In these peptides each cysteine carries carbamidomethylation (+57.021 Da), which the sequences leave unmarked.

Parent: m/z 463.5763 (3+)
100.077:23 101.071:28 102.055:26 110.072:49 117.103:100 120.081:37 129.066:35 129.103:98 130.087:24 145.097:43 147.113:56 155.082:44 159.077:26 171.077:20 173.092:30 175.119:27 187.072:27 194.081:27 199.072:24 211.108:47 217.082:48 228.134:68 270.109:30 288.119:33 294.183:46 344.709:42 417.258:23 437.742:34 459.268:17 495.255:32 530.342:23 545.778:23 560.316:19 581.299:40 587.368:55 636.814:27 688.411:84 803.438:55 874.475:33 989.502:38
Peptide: VQATDADTGLNRK
Reliability: secure, 99%
Molecular formula: C56H97N19O22; Theoretical neutral mass: 1387.7056 Da; Explained intensity: 76%; Backbone bonds with an ion: 10 of 12; Taxon: Mus musculus; Stretches of unproven order: V1-Q2, N11-R12
Marked peaks:
100.077 23 ?
101.071 28 Q immonium
102.055 26 ?
110.072 49 ?
117.103 100 ?
120.081 37 ?
129.066 35 ?
129.103 98 y1-H2O
130.087 24 y1-NH3
145.097 43 internal-AT-CO
147.113 56 y1
155.082 44 internal-AT-H2O
159.077 26 internal-TG
171.077 20 ?
173.092 30 internal-AT
175.119 27 ?
187.072 27 internal-DA
194.081 27 ?
199.072 24 internal-TD-H2O
211.108 47 b2-NH3
217.082 48 internal-TD
228.134 68 b2
270.109 30 internal-ATD-H2O
288.119 33 internal-ATD
294.183 46 y5(2+)
344.709 42 y6(2+)
417.258 23 y3
437.742 34 y8(2+)
459.268 17 ?
495.255 32 y9(2+)
530.342 23 y4
545.778 23 y10(2+)
560.316 19 ?
581.299 40 y11(2+)
587.368 55 y5
636.814 27 y12-NH3(2+)
688.411 84 y6
803.438 55 y7
874.475 33 y8
989.502 38 y9

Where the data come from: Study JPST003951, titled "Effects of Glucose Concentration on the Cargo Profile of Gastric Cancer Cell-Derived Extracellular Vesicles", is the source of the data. Derived from Mus musculus. The study asks how glucose availability shapes the cargo of extracellular vesicles released by gastric cancer cells. GAN-KP mouse gastric cancer cells were cultured in normal glucose, high glucose or long-term high glucose (a model of chronic diabetes), and EVs from the conditioned media were profiled by proteomics and transcriptomics. Protease: trypsin. Acquired on Q Exactive.